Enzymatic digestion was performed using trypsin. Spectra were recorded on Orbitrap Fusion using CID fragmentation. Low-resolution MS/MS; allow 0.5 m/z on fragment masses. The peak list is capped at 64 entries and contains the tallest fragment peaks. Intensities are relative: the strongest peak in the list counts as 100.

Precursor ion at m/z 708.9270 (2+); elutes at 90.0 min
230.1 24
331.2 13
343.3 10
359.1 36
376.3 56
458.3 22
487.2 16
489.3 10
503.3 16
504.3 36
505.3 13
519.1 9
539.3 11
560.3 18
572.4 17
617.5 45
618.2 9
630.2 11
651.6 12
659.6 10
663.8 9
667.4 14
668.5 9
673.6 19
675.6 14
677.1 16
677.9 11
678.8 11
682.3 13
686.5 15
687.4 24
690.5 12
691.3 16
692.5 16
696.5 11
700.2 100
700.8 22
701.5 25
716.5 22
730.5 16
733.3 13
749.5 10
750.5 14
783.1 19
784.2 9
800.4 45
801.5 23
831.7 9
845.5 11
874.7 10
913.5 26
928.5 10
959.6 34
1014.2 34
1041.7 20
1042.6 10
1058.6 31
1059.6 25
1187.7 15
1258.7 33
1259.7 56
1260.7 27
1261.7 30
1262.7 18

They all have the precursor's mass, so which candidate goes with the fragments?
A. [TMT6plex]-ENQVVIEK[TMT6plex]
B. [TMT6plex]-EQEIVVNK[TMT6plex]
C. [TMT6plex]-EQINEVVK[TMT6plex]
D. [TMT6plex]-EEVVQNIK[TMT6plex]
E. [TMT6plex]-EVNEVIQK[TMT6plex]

The answer is E. Count the b and y ions that match: 7 for A, 6 for B, 5 for C, 7 for D and 14 for E.

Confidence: very high
Fragment matches: y1 = 376.3 | y2 = 504.3 | y3 = 617.5 | y4 = 716.5 | y5 = 845.5 | y6 = 959.6 | y7 = 1058.6 | b1 = 359.1 | b2 = 458.3 | b3 = 572.4 | b4 = 701.5 | b5 = 800.4 | b6 = 913.5 | b7 = 1041.7 | a1 = 331.2 | parent-H2O++ = 700.2 | y2 13C = 505.3 | b5 13C = 801.5 | b7 13C = 1042.6 | y7 13C = 1059.6